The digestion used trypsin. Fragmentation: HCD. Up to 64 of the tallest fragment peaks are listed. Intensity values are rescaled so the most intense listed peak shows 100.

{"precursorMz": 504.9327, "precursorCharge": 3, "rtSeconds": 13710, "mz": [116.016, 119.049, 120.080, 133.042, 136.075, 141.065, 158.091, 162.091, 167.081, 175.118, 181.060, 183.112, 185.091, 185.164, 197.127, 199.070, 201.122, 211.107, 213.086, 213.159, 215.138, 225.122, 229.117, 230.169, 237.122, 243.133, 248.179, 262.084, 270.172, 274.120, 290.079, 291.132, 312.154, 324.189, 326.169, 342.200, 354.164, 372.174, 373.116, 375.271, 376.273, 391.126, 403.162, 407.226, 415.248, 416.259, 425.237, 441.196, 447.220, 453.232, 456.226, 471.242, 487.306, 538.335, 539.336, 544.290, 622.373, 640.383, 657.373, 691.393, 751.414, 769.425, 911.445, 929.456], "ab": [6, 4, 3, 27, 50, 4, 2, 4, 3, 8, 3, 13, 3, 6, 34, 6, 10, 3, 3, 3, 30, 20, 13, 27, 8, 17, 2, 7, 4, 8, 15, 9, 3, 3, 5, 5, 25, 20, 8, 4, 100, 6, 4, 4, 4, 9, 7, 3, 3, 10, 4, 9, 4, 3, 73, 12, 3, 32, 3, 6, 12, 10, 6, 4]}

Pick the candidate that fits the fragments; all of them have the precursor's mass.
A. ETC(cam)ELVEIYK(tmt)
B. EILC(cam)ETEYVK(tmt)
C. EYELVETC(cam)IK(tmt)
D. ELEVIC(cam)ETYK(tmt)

The answer is D. A count of matched b and y ions gives 4 for A, 2 for B, 1 for C and 9 for D.

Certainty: 0.99
Peak annotations:
imm C(cam): 133.042
imm Y: 136.075
internal VI-CO: 185.164
internal EV-CO: 201.122
internal EV-H2O: 211.107
internal VI: 213.159
a2: 215.138
b2-H2O: 225.122
internal EV: 229.117
whole tag: 230.169
b2: 243.133
internal C(cam)E-CO: 262.084
y2 2+: 270.172
internal IC(cam): 274.120
internal C(cam)E: 290.079
internal LEV-H2O: 324.189
internal LEV: 342.200
b3-H2O: 354.164
b3: 372.174
internal C(cam)ET-H2O: 373.116
y1: 376.273
internal C(cam)ET: 391.126
internal IC(cam)E: 403.162
b4-H2O: 453.232
y5-H2O 2+: 456.226
b4: 471.242
y2: 539.336
y3-H2O: 622.373
y3: 640.383
y4-H2O: 751.414
y4: 769.425
y5-H2O: 911.445
y5: 929.456